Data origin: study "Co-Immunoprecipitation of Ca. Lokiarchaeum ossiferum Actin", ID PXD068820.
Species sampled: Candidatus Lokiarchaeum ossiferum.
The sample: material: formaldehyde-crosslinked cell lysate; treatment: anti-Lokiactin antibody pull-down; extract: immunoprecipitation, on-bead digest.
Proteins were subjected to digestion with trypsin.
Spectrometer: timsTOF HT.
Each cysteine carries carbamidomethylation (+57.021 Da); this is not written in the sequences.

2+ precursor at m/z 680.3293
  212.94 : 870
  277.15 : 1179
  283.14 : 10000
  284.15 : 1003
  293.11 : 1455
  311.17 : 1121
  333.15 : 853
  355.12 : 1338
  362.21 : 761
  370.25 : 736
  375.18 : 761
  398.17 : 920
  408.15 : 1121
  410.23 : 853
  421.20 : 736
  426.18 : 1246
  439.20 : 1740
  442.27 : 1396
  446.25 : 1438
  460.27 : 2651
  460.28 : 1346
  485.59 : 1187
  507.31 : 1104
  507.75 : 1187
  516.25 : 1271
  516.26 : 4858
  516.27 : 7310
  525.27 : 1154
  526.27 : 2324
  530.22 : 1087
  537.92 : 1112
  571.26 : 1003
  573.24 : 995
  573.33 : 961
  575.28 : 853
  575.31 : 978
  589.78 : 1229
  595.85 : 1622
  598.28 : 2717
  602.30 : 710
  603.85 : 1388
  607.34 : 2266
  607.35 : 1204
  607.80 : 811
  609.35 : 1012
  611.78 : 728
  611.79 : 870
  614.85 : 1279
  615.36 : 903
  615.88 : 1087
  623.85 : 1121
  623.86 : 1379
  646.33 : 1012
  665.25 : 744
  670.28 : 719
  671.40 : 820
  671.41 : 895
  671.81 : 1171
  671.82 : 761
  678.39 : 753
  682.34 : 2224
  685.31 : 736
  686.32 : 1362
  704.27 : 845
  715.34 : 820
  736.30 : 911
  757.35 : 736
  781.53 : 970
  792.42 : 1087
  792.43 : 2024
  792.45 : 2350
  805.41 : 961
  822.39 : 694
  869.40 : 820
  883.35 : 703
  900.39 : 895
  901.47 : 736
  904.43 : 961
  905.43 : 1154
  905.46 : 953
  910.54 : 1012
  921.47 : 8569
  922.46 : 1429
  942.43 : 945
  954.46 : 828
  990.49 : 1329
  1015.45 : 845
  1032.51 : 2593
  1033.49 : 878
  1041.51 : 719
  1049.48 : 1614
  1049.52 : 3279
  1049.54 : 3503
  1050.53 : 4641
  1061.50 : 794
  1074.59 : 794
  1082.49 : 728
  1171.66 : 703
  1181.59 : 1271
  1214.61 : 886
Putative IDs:
1) FYQENAFLEAK: 99%
Precursor error: -4.9 ppm | Bonds covered: 6 of 10 | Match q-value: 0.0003 | Taxon: Candidatus Lokiarchaeum | Observed mass: 1358.644 Da
Interpreted peaks:
y4	460.27
y5	607.35
y6	678.39
y7	792.43
y8	921.47
y9	1049.52
y9^2	525.27
b3	439.20
b7	900.39
y4-H2O	442.27
y8-NH3	904.43
y9-NH3	1032.51
y9-H2O^2	516.26
y10-NH3^2	598.28
b5-NH3	665.25
b6-NH3	736.30
b7-NH3	883.35
a2	283.14
precursor-NH3^2	671.82
int(NAF)	333.15